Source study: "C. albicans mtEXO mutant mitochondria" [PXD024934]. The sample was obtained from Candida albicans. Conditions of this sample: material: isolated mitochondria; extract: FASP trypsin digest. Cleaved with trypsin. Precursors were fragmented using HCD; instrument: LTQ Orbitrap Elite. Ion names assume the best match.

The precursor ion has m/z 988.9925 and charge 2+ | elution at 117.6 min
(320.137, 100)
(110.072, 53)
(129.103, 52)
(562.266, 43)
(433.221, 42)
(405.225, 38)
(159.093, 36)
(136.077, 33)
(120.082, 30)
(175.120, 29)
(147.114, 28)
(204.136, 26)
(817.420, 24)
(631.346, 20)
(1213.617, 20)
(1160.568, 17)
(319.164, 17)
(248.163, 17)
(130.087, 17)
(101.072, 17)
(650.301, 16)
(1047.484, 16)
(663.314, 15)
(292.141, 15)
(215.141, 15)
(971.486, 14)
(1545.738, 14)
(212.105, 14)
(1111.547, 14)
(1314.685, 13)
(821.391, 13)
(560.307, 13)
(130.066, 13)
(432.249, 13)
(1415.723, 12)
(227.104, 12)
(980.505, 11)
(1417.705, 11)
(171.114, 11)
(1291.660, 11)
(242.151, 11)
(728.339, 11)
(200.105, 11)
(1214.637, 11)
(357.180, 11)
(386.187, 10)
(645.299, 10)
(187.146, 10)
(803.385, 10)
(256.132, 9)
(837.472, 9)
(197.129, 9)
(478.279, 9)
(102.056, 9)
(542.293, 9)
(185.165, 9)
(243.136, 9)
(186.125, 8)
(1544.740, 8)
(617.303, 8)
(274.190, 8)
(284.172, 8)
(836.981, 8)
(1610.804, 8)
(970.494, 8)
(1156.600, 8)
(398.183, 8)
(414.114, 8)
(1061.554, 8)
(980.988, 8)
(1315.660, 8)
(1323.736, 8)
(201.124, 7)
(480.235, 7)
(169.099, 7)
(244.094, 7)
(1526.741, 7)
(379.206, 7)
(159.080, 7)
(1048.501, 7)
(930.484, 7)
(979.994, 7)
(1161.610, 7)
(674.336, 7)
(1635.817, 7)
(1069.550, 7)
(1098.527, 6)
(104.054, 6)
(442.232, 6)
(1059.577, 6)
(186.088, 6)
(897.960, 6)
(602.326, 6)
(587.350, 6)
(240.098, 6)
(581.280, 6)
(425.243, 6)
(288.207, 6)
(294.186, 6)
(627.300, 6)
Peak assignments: 101.072 -> immonium Q; 102.056 -> immonium E; 110.072 -> immonium H; 129.103 -> y1-H2O; 130.087 -> y1-NH3; 147.114 -> y1; 159.093 -> immonium W; 186.125 -> y2-H2O; 200.105 -> internal AQ; 204.136 -> y2; 215.141 -> internal IE-CO; 227.104 -> internal PE; 242.151 -> internal QL; 243.136 -> internal IE; 256.132 -> internal TGP; 292.141 -> a3; 319.164 -> y3; 320.137 -> b3; 357.180 -> internal QLD; 386.187 -> internal WAQ; 405.225 -> a4; 432.249 -> y4; 433.221 -> b4; 542.293 -> y5-H2O; 560.307 -> y5; 562.266 -> b5; 631.346 -> y6; 645.299 -> b6-H2O; 663.314 -> b6; 803.385 -> b8-H2O; 817.420 -> y7; 821.391 -> b8; 897.960 -> y16 2+; 979.994 -> prec-H2O 2+; 1047.484 -> b10; 1156.600 -> y10; 1160.568 -> b11; 1213.617 -> y11; 1314.685 -> y12; 1415.723 -> y13; 1526.741 -> y14-H2O; 1545.738 -> b14
ID: (-17.03)-QAHIETTGPEIWAQLDGK
Reliability: 99%
Mods: cyclisation to pyroglutamate on the N-terminus
Formula: C88H133N23O29
Calculated monoisotopic mass: 1975.9640 Da
Mass error: +3.3 ppm
Explained intensity: 60%
Cleavages seen: 15 of 17
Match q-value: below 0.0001
Protein's organism: Candida albicans
Neutral mass: 1975.970 Da